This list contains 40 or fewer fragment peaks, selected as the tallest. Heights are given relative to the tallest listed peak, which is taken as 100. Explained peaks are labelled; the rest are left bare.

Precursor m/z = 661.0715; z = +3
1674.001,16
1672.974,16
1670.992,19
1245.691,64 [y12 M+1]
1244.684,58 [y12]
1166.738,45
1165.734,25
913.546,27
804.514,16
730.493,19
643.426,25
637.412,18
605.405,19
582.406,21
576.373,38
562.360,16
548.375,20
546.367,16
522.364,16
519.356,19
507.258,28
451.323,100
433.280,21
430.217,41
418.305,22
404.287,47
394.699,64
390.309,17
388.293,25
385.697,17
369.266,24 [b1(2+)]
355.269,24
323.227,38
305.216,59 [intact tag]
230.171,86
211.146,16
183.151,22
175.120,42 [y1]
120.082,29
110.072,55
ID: (tmtpro)-K(tmtpro)PVSLATSAETLR
Estimated probability: 60%
Measured neutral mass: 1980.193 Da

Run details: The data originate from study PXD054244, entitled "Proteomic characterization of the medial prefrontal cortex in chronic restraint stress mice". This sample is of Mus musculus origin. Recorded for this sample: material: medial prefrontal cortex. Proteolytic enzyme: trypsin. Recorded on Orbitrap Fusion Lumos.